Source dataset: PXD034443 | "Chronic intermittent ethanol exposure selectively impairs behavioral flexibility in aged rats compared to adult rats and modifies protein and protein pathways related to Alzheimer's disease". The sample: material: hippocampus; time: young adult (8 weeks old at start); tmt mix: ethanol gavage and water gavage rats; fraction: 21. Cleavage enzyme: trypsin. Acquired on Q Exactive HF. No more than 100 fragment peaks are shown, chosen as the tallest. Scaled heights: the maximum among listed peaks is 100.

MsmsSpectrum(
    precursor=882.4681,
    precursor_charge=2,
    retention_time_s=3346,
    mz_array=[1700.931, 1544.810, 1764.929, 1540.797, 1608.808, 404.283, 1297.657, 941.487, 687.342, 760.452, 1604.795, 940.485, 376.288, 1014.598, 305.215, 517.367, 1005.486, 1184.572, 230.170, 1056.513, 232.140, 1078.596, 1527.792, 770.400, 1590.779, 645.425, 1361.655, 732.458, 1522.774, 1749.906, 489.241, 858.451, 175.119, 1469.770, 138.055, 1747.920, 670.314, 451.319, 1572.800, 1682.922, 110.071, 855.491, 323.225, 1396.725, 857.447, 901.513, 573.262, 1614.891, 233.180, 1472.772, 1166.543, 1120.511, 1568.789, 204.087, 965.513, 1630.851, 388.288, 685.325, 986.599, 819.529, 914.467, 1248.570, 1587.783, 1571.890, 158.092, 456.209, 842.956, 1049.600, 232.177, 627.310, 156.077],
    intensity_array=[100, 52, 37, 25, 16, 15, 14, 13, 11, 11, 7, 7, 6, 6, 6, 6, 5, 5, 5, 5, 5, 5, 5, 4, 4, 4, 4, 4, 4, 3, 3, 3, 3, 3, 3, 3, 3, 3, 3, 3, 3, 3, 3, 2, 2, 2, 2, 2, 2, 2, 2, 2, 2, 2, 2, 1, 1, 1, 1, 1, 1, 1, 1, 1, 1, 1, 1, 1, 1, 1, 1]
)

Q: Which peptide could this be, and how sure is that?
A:
#1 (tmtpro)-VLQDM(ox)GLPTGAEGR (very high, 99%)

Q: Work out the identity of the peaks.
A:
158.092: y1-NH3
175.119: y1
232.140: y2
305.215: intact tag
376.288: a1
404.283: b1
489.241: y5
517.367: b2
573.262: y6-NH3
645.425: b3
670.314: y7-NH3
687.342: y7
732.458: a4
760.452: b4
857.447: y9
940.485: y10-CH4SO
1572.800: b13-NH3

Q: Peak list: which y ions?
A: y1, y2, y5, y7 and y9.